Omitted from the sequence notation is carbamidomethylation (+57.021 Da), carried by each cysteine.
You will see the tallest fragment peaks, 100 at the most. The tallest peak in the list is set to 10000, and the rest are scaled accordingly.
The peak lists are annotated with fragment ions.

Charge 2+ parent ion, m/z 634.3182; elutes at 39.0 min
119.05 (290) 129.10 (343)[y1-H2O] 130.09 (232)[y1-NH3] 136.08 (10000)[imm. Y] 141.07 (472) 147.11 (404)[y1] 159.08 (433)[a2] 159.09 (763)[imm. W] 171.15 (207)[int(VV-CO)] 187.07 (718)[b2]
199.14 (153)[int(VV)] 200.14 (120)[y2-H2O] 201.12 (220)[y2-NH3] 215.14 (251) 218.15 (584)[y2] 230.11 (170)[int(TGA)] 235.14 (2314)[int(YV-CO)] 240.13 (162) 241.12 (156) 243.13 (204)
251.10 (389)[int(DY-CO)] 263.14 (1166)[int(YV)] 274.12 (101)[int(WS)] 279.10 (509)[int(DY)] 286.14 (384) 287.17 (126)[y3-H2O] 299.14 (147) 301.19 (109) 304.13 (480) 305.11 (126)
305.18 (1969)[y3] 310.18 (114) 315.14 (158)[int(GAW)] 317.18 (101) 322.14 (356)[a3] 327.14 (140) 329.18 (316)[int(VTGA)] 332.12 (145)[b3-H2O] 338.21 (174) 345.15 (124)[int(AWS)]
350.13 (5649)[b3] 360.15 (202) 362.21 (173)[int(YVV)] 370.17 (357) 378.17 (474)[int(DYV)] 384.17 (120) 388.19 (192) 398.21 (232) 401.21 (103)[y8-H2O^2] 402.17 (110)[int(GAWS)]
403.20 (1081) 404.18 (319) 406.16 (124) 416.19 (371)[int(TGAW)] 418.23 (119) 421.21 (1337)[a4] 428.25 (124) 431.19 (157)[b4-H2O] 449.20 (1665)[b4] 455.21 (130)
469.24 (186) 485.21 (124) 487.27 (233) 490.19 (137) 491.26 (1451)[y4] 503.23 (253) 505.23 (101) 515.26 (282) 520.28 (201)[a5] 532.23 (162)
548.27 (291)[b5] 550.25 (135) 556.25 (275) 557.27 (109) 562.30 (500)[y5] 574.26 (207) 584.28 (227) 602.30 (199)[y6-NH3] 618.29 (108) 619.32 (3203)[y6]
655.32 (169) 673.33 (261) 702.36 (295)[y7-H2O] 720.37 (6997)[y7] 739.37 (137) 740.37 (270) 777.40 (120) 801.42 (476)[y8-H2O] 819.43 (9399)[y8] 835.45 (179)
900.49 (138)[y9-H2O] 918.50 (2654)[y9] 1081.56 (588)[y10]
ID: ADYVVTGAWSAK (confidence 99%)
Mods: none
Monoisotopic mass: 1266.6245 Da
Explained intensity: 85%
Protein: Phosphoserine aminotransferase (PSAT1, Q9Y617)
Protein positions: 99-110

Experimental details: Species of origin: Homo sapiens. Fragmented by HCD.